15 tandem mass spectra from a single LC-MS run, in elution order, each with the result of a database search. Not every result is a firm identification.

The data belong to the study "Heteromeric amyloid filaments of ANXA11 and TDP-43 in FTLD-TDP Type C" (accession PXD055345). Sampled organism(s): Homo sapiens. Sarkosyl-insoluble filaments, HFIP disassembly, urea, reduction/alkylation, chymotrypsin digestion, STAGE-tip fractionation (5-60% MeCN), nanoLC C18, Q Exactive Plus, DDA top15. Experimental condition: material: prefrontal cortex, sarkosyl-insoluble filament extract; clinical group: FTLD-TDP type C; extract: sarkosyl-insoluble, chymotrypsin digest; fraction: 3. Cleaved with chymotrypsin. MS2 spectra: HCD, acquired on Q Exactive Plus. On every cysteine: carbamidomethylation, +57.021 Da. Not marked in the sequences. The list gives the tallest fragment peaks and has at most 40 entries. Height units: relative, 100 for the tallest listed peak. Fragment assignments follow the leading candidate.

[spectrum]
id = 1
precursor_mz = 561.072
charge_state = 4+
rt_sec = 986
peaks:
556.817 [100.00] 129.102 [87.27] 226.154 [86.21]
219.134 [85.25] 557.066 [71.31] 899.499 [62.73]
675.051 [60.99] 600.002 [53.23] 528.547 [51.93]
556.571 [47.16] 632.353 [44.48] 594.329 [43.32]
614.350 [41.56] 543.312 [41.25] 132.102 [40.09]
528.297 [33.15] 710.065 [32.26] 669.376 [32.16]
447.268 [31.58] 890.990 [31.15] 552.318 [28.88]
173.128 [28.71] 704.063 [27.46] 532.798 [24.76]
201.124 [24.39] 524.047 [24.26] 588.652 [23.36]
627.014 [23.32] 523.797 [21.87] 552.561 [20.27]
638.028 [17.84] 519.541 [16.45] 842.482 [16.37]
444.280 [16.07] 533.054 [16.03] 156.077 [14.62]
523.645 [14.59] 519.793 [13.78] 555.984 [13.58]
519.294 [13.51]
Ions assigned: 132.102 = y1, 219.134 = y2, 444.280 = y4, 543.312 = y14^3+, 614.350 = b5, 523.645 = b13^3+, 842.482 = b14^2+, 899.499 = b15^2+, 600.002 = b15^3+, 632.353 = b16^3+, 675.051 = b17^3+, 704.063 = b18^3+, 201.124 = y2-H2O, 890.990 = b15-NH3^2+, 556.571 = precursor-H2O^4+, 556.817 = precursor-NH3^4+, 226.154 = int. PK, 557.066 = precursor-NH3^4+ isotope
Top hit: KEKIDRRSGKKLEDNPKSL, probable, 90%

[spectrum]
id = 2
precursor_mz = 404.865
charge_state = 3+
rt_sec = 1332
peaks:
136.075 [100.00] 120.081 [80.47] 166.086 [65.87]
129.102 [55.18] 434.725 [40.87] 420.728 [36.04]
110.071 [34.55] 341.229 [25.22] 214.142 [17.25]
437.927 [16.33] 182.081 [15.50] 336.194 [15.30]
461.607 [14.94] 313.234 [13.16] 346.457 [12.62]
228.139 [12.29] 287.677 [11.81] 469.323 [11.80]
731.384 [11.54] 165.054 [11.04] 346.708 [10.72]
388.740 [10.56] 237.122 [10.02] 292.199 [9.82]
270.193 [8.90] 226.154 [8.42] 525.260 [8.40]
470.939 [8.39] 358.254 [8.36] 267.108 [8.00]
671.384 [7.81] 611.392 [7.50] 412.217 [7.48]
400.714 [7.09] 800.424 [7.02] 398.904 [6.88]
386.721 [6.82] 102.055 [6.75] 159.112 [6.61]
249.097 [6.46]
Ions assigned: 182.081 = y1, 731.384 = b6, 434.725 = b7^2+, 102.055 = Imm-E, 110.071 = Imm-H, 136.075 = Imm-Y
Top hit: RKSMVEHYY, probable, 90%

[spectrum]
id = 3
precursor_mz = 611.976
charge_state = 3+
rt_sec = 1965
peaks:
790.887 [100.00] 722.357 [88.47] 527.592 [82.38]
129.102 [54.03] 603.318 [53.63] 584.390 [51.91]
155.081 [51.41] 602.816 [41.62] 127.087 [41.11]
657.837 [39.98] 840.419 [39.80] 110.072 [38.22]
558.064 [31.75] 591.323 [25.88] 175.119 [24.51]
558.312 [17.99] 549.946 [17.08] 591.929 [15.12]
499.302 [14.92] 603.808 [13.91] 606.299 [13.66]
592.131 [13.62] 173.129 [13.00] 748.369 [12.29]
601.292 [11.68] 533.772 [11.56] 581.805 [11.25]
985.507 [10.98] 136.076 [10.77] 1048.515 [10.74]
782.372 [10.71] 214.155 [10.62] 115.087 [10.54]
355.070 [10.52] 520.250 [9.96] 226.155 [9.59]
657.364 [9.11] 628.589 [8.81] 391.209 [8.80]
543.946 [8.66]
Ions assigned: 601.292 = y9^2+, 657.837 = y10^2+, 722.357 = y11^2+, 790.887 = y12^2+, 527.592 = y12^3+, 840.419 = y13^2+, 155.081 = b2, 391.209 = b4, 520.250 = b5, 782.372 = y12-NH3^2+, 127.087 = a2, 226.155 = a3, 606.299 = precursor-NH3^3+, 110.072 = Imm-H
Top hit: GPVHELGRNQQRQEW, probable, 90%

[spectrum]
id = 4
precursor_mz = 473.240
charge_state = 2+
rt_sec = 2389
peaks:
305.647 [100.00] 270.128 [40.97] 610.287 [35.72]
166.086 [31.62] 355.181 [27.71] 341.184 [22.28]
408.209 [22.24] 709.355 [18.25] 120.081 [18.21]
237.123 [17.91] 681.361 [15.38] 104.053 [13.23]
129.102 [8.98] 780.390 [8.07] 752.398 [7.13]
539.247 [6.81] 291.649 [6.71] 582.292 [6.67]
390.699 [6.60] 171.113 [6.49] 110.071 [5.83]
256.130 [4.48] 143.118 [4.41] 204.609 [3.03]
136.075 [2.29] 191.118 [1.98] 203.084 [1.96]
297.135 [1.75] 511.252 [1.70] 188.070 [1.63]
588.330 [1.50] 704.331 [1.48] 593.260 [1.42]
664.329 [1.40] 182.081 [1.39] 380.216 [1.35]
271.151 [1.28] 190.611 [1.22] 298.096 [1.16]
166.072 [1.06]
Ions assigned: 166.086 = y1, 237.123 = y2, 271.151 = b2, 408.209 = b3, 539.247 = b4, 270.128 = b4^2+, 610.287 = b5, 305.647 = b5^2+, 709.355 = b6, 355.181 = b6^2+, 780.390 = b7, 390.699 = b7^2+, 593.260 = b5-NH3, 297.135 = b5-NH3^2+, 380.216 = a3, 511.252 = a4, 582.292 = a5, 681.361 = a6, 752.398 = a7, 143.118 = int. AV-CO, 171.113 = int. AV, 203.084 = int. MA, 104.053 = Imm-M, 110.071 = Imm-H, 120.081 = Imm-F
Top hit: RNHMAVAF, secure, 99%

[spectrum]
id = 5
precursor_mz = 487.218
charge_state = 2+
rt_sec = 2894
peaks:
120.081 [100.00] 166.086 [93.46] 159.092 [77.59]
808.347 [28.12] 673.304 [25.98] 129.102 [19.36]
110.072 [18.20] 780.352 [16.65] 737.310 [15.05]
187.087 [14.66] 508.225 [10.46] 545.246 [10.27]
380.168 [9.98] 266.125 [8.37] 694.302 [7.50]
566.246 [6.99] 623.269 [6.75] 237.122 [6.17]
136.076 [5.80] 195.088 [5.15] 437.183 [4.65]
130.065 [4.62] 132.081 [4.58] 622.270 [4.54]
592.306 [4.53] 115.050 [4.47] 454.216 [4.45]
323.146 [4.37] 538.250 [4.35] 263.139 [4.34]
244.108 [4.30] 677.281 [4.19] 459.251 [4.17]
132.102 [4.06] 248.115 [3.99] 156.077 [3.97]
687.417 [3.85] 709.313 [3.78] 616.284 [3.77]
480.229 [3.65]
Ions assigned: 166.086 = y1, 237.122 = y2, 545.246 = y6, 616.284 = y7, 673.304 = y8, 115.050 = b2, 566.246 = b6, 623.269 = b7, 737.310 = b9, 808.347 = b10, 538.250 = a6, 709.313 = a9, 780.352 = a10, 195.088 = int. HG, 244.108 = int. GW, 266.125 = int. GAH, 323.146 = int. GAHG, 110.072 = Imm-H, 120.081 = Imm-F, 159.092 = Imm-W
Top hit: GGWGAHGGGAF, secure, 99%

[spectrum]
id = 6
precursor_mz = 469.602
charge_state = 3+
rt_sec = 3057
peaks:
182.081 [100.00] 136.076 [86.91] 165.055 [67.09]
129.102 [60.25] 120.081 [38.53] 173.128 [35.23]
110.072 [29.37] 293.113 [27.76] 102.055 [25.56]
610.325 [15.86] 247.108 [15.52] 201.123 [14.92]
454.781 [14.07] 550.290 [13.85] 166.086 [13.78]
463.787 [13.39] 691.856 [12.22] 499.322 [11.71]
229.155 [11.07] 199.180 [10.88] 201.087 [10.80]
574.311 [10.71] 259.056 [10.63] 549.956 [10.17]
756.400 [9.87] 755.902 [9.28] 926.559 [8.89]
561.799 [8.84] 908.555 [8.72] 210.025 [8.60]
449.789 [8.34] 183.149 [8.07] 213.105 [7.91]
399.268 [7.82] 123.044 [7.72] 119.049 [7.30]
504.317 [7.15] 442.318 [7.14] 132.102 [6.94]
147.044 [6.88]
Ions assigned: 182.081 = y1, 926.559 = b9, 463.787 = b9^2+, 293.113 = y2-H2O, 574.311 = y11-H2O^2+, 908.555 = b9-H2O, 454.781 = b9-H2O^2+, 504.317 = b10-H2O^2+, 102.055 = Imm-E, 136.076 = Imm-Y
Top hit: KIKSTGPITVAEY, uncertain, 60%; something unlisted, uncertain, 40%

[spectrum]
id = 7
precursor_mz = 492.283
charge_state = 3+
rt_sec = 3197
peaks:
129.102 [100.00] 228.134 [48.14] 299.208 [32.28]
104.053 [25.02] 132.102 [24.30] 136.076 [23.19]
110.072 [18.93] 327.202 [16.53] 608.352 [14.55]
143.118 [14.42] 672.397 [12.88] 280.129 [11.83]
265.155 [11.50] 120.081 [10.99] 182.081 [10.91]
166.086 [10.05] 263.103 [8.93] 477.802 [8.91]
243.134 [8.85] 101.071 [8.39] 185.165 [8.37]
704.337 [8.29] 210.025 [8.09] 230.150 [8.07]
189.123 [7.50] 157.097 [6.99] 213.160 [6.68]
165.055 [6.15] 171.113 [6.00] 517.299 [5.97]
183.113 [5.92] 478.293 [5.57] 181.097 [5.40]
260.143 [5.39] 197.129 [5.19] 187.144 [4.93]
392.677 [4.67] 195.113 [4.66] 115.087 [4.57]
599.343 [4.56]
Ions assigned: 132.102 = y1, 517.299 = y4, 608.352 = y10^2+, 672.397 = y11^2+, 260.143 = b2, 181.097 = b3^2+, 243.134 = y2-H2O, 599.343 = b10-NH3^2+, 101.071 = Imm-Q, 104.053 = Imm-M
Top hit: MKTKIDQLKQEL, probable, 90%

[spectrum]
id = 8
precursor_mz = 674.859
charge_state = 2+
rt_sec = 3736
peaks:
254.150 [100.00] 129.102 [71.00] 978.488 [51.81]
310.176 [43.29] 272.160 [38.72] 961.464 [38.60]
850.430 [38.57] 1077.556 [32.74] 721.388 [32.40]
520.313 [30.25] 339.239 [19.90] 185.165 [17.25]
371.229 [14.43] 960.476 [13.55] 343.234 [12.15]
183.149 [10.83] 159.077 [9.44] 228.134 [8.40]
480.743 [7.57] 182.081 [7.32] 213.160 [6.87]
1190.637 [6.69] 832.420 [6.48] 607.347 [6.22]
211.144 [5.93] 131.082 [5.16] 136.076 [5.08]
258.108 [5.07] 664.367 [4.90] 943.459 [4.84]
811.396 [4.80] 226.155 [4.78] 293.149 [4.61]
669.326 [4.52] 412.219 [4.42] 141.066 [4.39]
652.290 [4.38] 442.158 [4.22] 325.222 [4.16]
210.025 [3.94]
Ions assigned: 182.081 = y1, 310.176 = y2, 520.313 = y4, 607.347 = y5, 664.367 = y6, 721.388 = y7, 850.430 = y8, 978.488 = y9, 1077.556 = y10, 1190.637 = y11, 159.077 = b2, 272.160 = b3, 371.229 = b4, 293.149 = y2-NH3, 832.420 = y8-H2O, 960.476 = y9-H2O, 961.464 = y9-NH3, 480.743 = y9-H2O^2+, 141.066 = b2-H2O, 254.150 = b3-H2O, 811.396 = b9-H2O, 131.082 = a2, 343.234 = a4, 183.149 = int. PI-CO, 185.165 = int. LV-CO, 211.144 = int. PI, 213.160 = int. LV, 228.134 = int. VQ, 258.108 = int. QE, 339.239 = int. PIK, 136.076 = Imm-Y
Top hit: GTLVQEGGSPIKY, secure, 99%

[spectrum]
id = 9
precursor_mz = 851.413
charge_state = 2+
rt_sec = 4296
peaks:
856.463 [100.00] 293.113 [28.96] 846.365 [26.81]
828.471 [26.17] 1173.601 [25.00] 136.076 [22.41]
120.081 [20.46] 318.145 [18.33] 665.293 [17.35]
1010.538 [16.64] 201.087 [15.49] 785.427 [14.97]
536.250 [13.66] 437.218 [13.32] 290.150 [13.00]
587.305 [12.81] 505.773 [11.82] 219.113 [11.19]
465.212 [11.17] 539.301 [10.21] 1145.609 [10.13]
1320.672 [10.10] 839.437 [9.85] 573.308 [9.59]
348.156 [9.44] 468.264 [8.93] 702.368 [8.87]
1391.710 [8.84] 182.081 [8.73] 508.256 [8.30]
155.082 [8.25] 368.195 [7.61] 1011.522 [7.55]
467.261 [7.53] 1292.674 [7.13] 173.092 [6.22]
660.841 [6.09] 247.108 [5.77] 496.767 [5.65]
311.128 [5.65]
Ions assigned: 182.081 = y1, 311.128 = y2, 846.365 = y7, 785.427 = b8, 856.463 = b9, 1010.538 = b11, 505.773 = b11^2+, 1173.601 = b12, 587.305 = b12^2+, 1320.672 = b13, 660.841 = b13^2+, 1391.710 = b14, 293.113 = y2-H2O, 839.437 = b9-NH3, 496.767 = b11-H2O^2+, 828.471 = a9, 1145.609 = a12, 1292.674 = a13, 155.082 = int. PG, 173.092 = int. AE-CO, 201.087 = int. AE, 219.113 = int. FA, 318.145 = int. PGY, 348.156 = int. FAE, 465.212 = int. PGYF, 536.250 = int. PGYFA, 665.293 = int. PGYFAE, 120.081 = Imm-F, 136.076 = Imm-Y
Top hit: QAIRASSAAPGYFAEY, probable, 90%

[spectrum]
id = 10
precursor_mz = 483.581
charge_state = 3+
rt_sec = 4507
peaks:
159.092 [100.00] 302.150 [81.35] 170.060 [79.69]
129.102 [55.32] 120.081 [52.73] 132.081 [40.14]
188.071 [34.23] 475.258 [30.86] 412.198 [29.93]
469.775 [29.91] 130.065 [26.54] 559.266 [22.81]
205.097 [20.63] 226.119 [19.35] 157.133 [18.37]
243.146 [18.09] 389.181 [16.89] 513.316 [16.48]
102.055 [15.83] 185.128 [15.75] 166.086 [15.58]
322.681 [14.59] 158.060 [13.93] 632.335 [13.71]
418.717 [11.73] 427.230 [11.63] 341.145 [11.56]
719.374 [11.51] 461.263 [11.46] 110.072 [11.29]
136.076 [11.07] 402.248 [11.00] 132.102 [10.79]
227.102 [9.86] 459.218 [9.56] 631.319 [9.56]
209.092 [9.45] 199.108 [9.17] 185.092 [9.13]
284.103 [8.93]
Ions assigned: 205.097 = y1, 302.150 = y2, 389.181 = y3, 631.319 = y5, 284.103 = b2-NH3, 412.198 = b3-NH3, 559.266 = b4-NH3, 427.230 = int. NKSP, 459.218 = int. ENKS, 102.055 = Imm-E, 120.081 = Imm-F, 159.092 = Imm-W
Top hit: WNKFLENKSPW, probable, 90%

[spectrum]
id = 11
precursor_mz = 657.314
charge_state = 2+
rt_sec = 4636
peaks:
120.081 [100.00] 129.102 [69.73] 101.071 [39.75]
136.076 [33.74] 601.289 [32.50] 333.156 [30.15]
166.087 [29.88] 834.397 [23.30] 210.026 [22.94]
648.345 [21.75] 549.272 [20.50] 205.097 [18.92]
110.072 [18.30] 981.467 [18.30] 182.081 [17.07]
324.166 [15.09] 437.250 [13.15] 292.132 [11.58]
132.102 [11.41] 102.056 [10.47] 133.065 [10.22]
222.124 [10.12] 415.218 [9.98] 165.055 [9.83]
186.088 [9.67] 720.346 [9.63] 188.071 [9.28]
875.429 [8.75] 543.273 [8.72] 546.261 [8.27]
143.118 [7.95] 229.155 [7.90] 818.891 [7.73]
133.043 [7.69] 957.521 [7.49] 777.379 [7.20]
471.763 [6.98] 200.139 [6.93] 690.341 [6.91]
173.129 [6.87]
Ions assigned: 132.102 = y1, 292.132 = y2, 549.272 = y4, 648.345 = y5, 777.379 = y6, 834.397 = y7, 981.467 = y8, 205.097 = b2, 333.156 = b3, 546.261 = y9-H2O^2+, 875.429 = b8-H2O, 101.071 = Imm-Q, 102.056 = Imm-E, 120.081 = Imm-F, 133.043 = Imm-C(cam)
Top hit: FGQFGEVKECL, secure, 99%

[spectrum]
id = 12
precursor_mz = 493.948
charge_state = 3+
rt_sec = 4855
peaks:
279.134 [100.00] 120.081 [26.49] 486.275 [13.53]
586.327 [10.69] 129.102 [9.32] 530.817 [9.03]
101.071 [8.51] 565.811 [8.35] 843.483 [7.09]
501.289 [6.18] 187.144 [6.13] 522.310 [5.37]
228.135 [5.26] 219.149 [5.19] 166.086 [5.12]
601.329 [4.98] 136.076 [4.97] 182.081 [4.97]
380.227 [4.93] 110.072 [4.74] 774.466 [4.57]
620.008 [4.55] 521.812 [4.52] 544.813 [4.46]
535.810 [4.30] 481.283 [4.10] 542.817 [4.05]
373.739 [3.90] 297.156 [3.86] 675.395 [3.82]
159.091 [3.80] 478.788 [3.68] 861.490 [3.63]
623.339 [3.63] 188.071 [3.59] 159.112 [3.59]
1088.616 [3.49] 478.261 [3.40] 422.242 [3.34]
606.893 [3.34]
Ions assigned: 182.081 = y1, 279.134 = y2, 675.395 = b6, 774.466 = b7, 1088.616 = b10, 544.813 = b10^2+, 486.275 = b9-H2O^2+, 535.810 = b10-H2O^2+, 228.135 = int. VQ, 101.071 = Imm-Q, 120.081 = Imm-F, 136.076 = Imm-Y
Top hit: RSKGVFVQSVLPY, probable, 90%

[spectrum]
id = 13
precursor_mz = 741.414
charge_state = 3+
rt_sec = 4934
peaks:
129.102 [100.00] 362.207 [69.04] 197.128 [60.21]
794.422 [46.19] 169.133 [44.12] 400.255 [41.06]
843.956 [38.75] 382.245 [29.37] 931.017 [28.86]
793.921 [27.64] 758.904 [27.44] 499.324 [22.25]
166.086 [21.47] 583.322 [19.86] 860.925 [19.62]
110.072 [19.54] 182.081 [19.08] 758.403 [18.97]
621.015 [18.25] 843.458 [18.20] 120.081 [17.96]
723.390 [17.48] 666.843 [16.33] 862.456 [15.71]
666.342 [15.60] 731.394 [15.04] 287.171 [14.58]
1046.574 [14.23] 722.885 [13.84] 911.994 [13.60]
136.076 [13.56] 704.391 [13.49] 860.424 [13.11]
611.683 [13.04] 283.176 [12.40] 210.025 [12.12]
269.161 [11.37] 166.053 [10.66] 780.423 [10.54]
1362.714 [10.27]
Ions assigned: 166.086 = y1, 362.207 = y3, 704.391 = y14^2+, 862.456 = y18^2+, 911.994 = y19^2+, 287.171 = b3, 400.255 = b4, 499.324 = b5, 931.017 = b20^2+, 269.161 = b3-H2O, 382.245 = b4-H2O, 780.423 = b17-H2O^2+, 283.176 = int. PGK, 110.072 = Imm-H, 120.081 = Imm-F
Top hit: GTKLVGGTTPGKGGQTHLGLPVF, probable, 90%

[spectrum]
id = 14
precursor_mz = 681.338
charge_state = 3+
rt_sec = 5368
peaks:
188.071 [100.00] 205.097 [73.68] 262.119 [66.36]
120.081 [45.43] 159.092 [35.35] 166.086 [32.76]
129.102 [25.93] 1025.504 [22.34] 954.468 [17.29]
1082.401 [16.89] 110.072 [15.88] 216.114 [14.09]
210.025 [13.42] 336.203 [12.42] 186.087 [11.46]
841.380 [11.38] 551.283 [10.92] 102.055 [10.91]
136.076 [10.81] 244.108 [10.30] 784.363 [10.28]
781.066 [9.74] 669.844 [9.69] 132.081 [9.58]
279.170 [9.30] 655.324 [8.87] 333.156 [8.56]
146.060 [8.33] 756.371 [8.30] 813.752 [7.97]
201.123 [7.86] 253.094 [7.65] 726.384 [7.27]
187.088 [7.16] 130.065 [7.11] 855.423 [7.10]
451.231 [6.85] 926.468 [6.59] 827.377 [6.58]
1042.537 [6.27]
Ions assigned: 205.097 = y1, 262.119 = y2, 333.156 = y3, 336.203 = b3, 451.231 = b4, 655.324 = b6, 784.363 = b7, 841.380 = b8, 954.468 = b9, 1025.504 = b10, 669.844 = b13^2+, 726.384 = b14^2+, 855.423 = b16^2+, 187.088 = y1-H2O, 244.108 = y2-H2O, 756.371 = a7, 926.468 = a9, 186.087 = int. GQ, 253.094 = int. HD, 102.055 = Imm-E, 110.072 = Imm-H, 120.081 = Imm-F, 159.092 = Imm-W
Top hit: VVHDGFEGLAKGQIEEAGW, secure, 99%

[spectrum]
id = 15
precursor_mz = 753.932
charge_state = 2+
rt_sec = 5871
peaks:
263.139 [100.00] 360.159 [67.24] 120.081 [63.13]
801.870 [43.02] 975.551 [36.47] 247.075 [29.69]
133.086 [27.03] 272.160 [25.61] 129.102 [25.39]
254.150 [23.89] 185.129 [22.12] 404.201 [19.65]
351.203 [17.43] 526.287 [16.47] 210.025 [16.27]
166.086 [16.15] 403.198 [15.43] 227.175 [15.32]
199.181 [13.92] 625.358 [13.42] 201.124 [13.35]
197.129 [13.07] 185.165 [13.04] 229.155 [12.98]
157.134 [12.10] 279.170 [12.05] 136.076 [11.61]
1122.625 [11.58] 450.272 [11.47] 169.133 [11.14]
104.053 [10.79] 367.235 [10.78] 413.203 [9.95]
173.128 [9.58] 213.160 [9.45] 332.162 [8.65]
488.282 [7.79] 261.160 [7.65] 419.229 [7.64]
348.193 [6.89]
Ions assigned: 166.086 = y1, 351.203 = y3, 450.272 = y4, 975.551 = y9, 488.282 = y9^2+, 1122.625 = y10, 185.129 = b2, 272.160 = b3, 254.150 = b3-H2O, 367.235 = b4-H2O, 157.134 = a2, 348.193 = int. SLF, 360.159 = int. FPD, 413.203 = int. PDSL, 419.229 = int. ASLF, 526.287 = int. PDSLI, 625.358 = int. PDSLIV, 120.081 = Imm-F
Top hit: LASLFPDSLIVKGF, secure, 99%